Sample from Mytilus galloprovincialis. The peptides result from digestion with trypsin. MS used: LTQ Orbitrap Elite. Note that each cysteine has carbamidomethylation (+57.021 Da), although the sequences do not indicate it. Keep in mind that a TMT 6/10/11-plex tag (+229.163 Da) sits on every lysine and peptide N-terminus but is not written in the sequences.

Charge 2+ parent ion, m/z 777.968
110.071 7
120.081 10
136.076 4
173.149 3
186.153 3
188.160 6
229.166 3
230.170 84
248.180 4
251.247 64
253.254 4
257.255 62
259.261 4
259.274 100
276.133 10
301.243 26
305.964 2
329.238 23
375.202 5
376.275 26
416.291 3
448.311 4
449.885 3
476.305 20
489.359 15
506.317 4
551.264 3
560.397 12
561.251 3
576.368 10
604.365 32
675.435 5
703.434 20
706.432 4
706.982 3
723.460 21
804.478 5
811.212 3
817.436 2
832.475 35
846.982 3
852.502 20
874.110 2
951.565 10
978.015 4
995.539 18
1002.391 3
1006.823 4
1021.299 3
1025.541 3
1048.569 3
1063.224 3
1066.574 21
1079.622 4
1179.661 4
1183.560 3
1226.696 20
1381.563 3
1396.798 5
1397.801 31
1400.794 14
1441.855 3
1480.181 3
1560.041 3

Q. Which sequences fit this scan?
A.
1. VFQVEYALK - confident

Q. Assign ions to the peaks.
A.
| m/z | ion |
|---|---|
| 230.170 | tag ion |
| 832.475 | b5 |
| 604.365 | b3 |
| 376.275 | y1 |
| 301.243 | a1 |
| 329.238 | b1 |
| 723.460 | y4 |
| 1066.574 | b7 |
| 476.305 | b2 |
| 852.502 | y5 |
| 1226.696 | y8 |
| 703.434 | b4 |
| 995.539 | b6 |
| 489.359 | y2 |
| 560.397 | y3 |
| 120.081 | imm F |
| 276.133 | internal-FQ |
| 576.368 | a3 |
| 951.565 | y6 |
| 675.435 | a4 |
| 804.478 | a5 |
| 375.202 | internal-FQV |
| 1179.661 | b8 |
| 706.432 | y4-NH3 |
| 136.076 | imm Y |
| 448.311 | a2 |
| 1079.622 | y7 |
| 1048.569 | b7-H2O |